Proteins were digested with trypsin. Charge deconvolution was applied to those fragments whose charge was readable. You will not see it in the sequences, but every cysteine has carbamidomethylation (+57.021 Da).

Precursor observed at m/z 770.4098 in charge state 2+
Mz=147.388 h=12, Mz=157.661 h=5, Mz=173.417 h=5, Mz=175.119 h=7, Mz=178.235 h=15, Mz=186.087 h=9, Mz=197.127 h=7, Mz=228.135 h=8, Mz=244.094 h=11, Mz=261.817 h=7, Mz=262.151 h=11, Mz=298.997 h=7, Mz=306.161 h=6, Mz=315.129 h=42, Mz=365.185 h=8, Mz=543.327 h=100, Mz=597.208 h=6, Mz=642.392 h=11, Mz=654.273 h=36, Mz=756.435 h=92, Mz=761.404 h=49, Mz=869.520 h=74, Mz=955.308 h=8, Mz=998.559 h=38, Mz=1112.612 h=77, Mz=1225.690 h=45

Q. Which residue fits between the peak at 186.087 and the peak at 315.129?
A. That is a gap of 129.042, so it matches glutamate (E) (residue mass 129.043).

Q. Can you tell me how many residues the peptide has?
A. The peptide has 14 residues.

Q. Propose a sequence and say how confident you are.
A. QGEINEINVPAISR, near certain

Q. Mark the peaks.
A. y1 (175.119), b2 (186.087), int VP (197.127), int IN (228.135), int NE (244.094), y2 (262.151), b3 (315.129), y5 (543.327), y6 (642.392), b6-NH3 (654.273), y7 (756.435), p-H2O 2+ (761.404), y8 (869.520), y9 (998.559), y10 (1112.612), y11 (1225.690)

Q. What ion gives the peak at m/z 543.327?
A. The signal at m/z 543.327 corresponds to y5, namely the last 5 residues (PAISR), charge 1+.